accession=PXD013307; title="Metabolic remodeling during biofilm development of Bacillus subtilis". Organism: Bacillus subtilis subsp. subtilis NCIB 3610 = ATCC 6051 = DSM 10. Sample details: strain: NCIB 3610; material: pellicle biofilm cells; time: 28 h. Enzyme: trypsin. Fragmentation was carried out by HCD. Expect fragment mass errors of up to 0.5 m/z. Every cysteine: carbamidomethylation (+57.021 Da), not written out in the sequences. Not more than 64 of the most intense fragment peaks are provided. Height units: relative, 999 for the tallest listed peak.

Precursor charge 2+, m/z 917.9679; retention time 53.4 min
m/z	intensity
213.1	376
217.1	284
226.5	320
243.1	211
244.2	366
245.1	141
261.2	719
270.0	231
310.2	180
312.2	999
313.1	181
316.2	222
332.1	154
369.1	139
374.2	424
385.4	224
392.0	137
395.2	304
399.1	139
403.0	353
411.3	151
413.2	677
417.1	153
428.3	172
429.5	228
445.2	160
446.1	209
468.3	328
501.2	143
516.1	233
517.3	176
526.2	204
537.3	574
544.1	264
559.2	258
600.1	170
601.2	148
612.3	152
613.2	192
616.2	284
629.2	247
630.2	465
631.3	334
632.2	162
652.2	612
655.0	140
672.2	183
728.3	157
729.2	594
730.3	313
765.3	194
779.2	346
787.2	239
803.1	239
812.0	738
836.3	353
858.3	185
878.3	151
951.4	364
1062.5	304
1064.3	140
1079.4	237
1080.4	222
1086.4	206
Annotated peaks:
  261.2 y2
  374.2 y3
  537.3 y4
  652.2 y5
  765.3 y6
  836.3 y7
  951.4 y8
  1079.4 y9
  812.0 y14++
  213.1 b2
  310.2 b3
  243.1 y2-H2O
  728.3 a7
Potential peptides: {"IVPVDTMQDAIDYLNK": "almost certain"}
Modifications: none
Formula: C81H131N19O27S
Theoretical neutral mass: 1833.9183 Da
Mass error: +1.6 ppm
Explained intensity: 28%
Cleavages seen: 10 of 15
Protein: Uncharacterized protein YlbL (ylbL, O34470)
Location: 320-335